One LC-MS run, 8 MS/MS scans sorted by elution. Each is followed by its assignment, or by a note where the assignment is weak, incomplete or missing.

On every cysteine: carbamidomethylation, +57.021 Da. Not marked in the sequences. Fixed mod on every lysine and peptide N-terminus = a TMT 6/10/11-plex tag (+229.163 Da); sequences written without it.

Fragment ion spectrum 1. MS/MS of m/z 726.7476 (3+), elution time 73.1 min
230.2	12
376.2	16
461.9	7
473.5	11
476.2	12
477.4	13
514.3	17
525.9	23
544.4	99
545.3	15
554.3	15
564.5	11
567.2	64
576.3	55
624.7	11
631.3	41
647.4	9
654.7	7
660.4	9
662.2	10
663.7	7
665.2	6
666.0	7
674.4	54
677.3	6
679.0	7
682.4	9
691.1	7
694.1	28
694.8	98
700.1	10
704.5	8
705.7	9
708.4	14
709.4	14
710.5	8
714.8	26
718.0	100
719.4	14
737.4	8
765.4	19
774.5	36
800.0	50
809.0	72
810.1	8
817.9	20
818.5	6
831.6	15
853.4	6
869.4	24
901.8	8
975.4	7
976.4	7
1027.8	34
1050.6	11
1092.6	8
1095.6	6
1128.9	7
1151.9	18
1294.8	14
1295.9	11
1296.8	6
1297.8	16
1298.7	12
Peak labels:
y(1) +K: 376.2
y(3) +PA: 544.4
y(4) +S: 631.3
y(6) +LS: 831.6
y(8) +PV: 1027.8
y(8)(2+): 514.3
y(9) +T: 1128.9
b(4): 737.4
b(7)(2+) +GGA: 461.9
b(8) +Q: 1050.6
b(8)(2+): 525.9
b(9)(2+) +T: 576.3
b(11)(2+) +PV: 674.4
b(13)(2+) +LS: 774.5
b(14)(2+) +S: 817.9
b(4)-18: 719.4
b(9)-18(2+): 567.2
b(13)-18(2+): 765.4
b(14)-18(2+): 809.0
y(3) iso1: 545.3
Plausible peptides: {"EHQLGGAQTPVLSSPAK": "99%"}
Mods: only the fixed ones | Precursor mass error: -0.0 ppm | Cleavage: one end was not made by the enzyme

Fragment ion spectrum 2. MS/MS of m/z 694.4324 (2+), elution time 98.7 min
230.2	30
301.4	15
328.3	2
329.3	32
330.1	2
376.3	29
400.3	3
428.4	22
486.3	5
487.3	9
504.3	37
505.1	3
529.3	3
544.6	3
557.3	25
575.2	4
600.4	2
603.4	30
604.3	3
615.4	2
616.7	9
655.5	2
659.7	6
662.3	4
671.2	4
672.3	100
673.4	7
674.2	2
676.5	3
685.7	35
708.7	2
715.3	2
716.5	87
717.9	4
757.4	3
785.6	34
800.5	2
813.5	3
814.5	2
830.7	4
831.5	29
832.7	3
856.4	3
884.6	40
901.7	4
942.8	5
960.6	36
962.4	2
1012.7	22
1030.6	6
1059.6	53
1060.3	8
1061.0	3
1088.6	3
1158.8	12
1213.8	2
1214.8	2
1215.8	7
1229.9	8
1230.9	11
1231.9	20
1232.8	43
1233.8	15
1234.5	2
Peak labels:
y(1) +K: 376.3
y(2) +Q: 504.3
y(3) +V: 603.4
y(4) +L: 716.5
y(5) +N(deam): 831.5
y(6) +E: 960.6
y(7) +V: 1059.6
b(1) +V: 329.3
b(2) +V: 428.4
b(3) +E: 557.3
b(4) +N(deam): 672.3
b(5) +L: 785.6
b(6) +V: 884.6
b(7) +Q: 1012.7
y(2)-18: 486.3
y(2)-17: 487.3
y(5)-18: 813.5
b(4)-17: 655.5
a(1): 301.4
a(2): 400.3
a(3): 529.3
p-18(2+): 685.7
y(2) iso1: 505.1
y(3) iso1: 604.3
b(4) iso1: 673.4
Plausible peptides: {"VVEN(deam)LVQK": "99%"}
Mods: deamidation on N4 | Precursor mass error: +1.0 ppm

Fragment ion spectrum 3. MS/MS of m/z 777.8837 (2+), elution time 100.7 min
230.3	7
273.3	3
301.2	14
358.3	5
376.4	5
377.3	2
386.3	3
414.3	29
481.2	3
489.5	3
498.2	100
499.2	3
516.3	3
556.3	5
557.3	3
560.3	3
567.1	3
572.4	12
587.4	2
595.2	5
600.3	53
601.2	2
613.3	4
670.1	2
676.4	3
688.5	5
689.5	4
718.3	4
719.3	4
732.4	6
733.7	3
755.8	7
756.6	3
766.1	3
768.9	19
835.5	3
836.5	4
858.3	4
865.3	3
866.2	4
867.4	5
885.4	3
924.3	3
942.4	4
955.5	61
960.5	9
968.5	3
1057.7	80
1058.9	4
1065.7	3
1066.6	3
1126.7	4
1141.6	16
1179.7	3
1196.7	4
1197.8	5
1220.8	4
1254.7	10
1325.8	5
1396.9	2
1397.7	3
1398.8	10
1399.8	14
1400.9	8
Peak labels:
y(3) +YCR: 498.2
y(4) +N(deam): 613.3
y(7) +STG: 858.3
y(8) +P: 955.5
y(9) +W: 1141.6
y(10) +L: 1254.7
b(1) +A: 301.2
b(2) +L: 414.3
b(3) +W: 600.3
b(6) +PST: 885.4
b(8) +GN(deam): 1057.7
b(9) +Y: 1220.8
y(3)-17: 481.2
y(4)-18: 595.2
a(1): 273.3
a(3): 572.4
p-18(2+): 768.9
y(3) iso1: 499.2
b(3) iso1: 601.2
b(8) iso1: 1058.9
Plausible peptides: {"ALWPSTGN(deam)YCR": "99%"}
Mods: deamidation on N8 | Precursor mass error: +1.9 ppm

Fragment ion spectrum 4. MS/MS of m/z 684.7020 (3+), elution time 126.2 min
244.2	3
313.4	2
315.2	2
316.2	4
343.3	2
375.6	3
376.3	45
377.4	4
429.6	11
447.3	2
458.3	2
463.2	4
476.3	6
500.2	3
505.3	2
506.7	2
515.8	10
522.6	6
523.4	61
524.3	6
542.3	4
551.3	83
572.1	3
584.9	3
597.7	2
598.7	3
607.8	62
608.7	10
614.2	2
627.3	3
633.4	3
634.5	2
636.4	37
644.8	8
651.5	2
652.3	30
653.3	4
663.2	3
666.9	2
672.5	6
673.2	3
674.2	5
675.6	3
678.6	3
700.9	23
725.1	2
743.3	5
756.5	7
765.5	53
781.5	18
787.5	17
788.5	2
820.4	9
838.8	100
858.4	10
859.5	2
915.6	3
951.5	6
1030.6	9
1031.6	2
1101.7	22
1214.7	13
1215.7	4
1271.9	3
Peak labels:
y(1) +K: 376.3
y(2) +F: 523.4
y(3) +E: 652.3
y(4) +E: 781.5
y(6) +LG: 951.5
y(6)(2+): 476.3
y(10)(2+): 633.4
b(1) +I: 343.3
b(4) +SN(deam)E: 674.2
b(5) +I: 787.5
b(6) +A: 858.4
b(7) +G: 915.6
b(7)(2+): 458.3
b(8) +D: 1030.6
b(8)(2+): 515.8
b(9) +A: 1101.7
b(9)(2+): 551.3
b(10) +L: 1214.7
b(10)(2+): 607.8
b(11) +G: 1271.9
b(11)(2+): 636.4
b(12)(2+) +E: 700.9
b(13)(2+) +E: 765.5
y(2)-18: 505.3
y(5)-18: 820.4
b(9)-18(2+): 542.3
b(13)-18(2+): 756.5
b(14)(2+) or y(5): 838.8
y(1) iso1: 377.4
y(2) iso1: 524.3
y(3) iso1: 653.3
b(5) iso1: 788.5
b(6) iso1: 859.5
b(8) iso1: 1031.6
b(10) iso1: 1215.7
Plausible peptides: {"ISN(deam)EIAGDALGEEFK": "95%"}
Mods: deamidation on N3 | Precursor mass error: +0.6 ppm

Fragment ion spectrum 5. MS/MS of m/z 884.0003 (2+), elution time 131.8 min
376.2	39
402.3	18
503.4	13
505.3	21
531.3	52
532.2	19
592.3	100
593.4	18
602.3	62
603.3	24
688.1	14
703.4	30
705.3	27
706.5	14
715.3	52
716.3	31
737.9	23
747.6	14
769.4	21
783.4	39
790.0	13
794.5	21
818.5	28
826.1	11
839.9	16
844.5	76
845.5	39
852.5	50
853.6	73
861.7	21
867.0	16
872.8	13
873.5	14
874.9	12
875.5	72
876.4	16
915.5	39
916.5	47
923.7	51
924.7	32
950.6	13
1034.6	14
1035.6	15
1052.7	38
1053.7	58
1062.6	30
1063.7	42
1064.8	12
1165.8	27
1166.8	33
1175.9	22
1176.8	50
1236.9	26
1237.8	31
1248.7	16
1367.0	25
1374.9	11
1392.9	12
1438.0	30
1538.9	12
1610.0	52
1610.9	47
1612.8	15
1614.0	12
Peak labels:
y(1) +K: 376.2
y(2) +E: 505.3
y(3) +S: 592.3
y(4) +I: 705.3
y(5) +F: 852.5
y(6) +A: 923.7
y(7) +Q(deam): 1052.7
y(8) +I: 1165.8
b(2) +TA: 402.3
b(3) +E: 531.3
b(4) +A: 602.3
b(5) +I: 715.3
b(6) +Q(deam): 844.5
b(7) +A: 915.5
b(8) +F: 1062.6
y(7)-17: 1035.6
a(3): 503.4
y(7)-18 or a(8): 1034.6
p-18(2+): 874.9
b(3) iso1: 532.2
y(3) iso1: 593.4
b(4) iso1: 603.3
y(4) iso1: 706.5
b(5) iso1: 716.3
b(6) iso1: 845.5
y(6) iso1: 924.7
Plausible peptides: {"TAEAIQ(deam)AFISEK": "99%"}
Mods: deamidation on Q6 | Precursor mass error: -0.4 ppm

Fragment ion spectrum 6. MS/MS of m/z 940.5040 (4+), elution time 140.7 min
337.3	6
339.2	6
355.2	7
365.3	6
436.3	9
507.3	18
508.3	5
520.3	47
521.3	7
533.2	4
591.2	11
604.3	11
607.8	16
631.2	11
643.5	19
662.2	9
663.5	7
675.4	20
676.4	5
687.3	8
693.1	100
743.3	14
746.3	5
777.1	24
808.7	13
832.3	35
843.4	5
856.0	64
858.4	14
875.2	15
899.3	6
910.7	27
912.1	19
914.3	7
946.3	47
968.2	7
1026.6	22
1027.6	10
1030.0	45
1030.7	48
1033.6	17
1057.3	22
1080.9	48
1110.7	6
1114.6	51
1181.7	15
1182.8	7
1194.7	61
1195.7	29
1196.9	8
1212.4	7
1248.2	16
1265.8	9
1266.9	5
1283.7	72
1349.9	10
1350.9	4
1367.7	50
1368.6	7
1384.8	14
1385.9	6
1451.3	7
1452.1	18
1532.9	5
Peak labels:
y(4): 520.3
y(5) +A: 591.2
y(6) +A: 662.2
y(8) +PV: 858.4
y(10) +PA: 1026.6
y(12) +PA: 1194.7
y(13) +A: 1265.8
y(16) +PVA: 1532.9
b(9)(2+): 607.8
b(10)(2+) +A: 643.5
b(11) +V: 1384.8
b(11)(2+): 693.1
b(13)(2+) +PA: 777.1
b(15)(2+) +PV: 875.2
b(16)(2+) +A: 910.7
b(17)(2+) +A: 946.3
b(19)(2+) +PA: 1030.0
b(21)(2+) +PA: 1114.6
b(23)(2+) +PV: 1212.4
b(27)(2+): 1367.7
b(29)(2+) +PA: 1451.3
b(8)-18: 1033.6
a(3): 507.3
y(4) iso1: 521.3
y(10) iso1: 1027.6
y(12) iso1: 1195.7
y(13) iso1: 1266.9
b(11) iso1: 1385.9
Plausible peptides: {"FASHPNPAYAVPAPVAAPAPAPVAAPAPAPVAAPQQ(deam)F": "45%", "FASHPNPAYAVPAPVAAPAPAPVAAPAPAPVAAPQ(deam)QF": "40%"}

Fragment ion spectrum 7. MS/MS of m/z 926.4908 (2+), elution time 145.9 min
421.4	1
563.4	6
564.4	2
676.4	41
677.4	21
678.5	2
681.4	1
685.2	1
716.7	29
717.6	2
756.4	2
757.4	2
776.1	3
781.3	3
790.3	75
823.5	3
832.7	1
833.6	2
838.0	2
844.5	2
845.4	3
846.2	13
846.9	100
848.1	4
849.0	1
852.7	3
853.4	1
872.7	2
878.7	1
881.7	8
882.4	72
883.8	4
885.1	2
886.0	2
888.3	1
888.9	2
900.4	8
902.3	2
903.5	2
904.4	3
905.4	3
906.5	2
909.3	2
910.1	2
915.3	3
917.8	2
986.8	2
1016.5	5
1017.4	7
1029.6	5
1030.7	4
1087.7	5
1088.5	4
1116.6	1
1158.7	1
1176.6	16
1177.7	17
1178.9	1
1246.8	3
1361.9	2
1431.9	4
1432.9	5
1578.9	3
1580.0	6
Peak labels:
y(8): 823.5
y(12): 1176.6
b(3) +LGY: 563.4
b(4) +I: 676.4
b(6) +PA: 844.5
b(8) +GQ: 1029.6
b(9) +S: 1116.6
b(12) +EDA: 1431.9
b(13) +F: 1578.9
b(3) iso1: 564.4
b(4) iso1: 677.4
b(8) iso1: 1030.7
Plausible peptides: {"LGYIPAGQSEDAFIAA": "85%"}
Mods: only the fixed ones | Precursor mass error: +2.9 ppm | Cleavage: one end was not made by the enzyme

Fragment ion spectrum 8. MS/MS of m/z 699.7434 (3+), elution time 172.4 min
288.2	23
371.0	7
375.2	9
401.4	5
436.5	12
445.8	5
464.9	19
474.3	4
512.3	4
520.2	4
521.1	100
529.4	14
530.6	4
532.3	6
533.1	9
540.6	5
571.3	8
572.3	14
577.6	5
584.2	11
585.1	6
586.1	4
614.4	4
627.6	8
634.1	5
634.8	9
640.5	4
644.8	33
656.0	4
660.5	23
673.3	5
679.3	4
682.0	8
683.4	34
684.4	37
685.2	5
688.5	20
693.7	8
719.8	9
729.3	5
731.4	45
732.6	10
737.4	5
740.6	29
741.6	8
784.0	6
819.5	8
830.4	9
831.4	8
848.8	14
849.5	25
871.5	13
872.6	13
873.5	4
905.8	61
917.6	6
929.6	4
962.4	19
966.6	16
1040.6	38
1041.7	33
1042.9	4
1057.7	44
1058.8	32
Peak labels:
y(2) +LR: 288.2
y(3) +L: 401.4
y(4) +M: 532.3
y(5) +Q: 660.5
y(6) +A: 731.4
y(7) +V: 830.4
y(9) +PL: 1040.6
y(9)(2+): 521.1
y(12)(2+) +MGE: 679.3
b(4): 584.2
b(5) +V: 683.4
b(6) +G: 740.6
b(7) +M: 871.5
b(7)(2+): 436.5
b(8)(2+) +G: 464.9
b(9) +E: 1057.7
b(9)(2+): 529.4
b(11)(2+) +PL: 634.8
b(12)(2+) +V: 684.4
b(13)(2+) +A: 719.8
b(17)(2+): 962.4
b(16)(2+) or y(17)(2+): 905.8
b(6) iso1: 741.6
b(9) iso1: 1058.8
Plausible peptides: {"GLALVGMGEPLVAQMLLR": "99%"}
Mods: only the fixed ones | Precursor mass error: +1.5 ppm | Cleavage: one end was not made by the enzyme

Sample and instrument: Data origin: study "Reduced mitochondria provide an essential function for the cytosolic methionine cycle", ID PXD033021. Biological source: Paratrimastix pyriformis. Experimental condition: material: cells; tmt channels: differential centrifugation subcellular fractions (LOPIT). The protein sample was treated with trypsin for digestion. The fragmentation method was CID, and the measurements were made on Orbitrap Fusion. Low-resolution MS/MS; allow 0.5 m/z on fragment masses.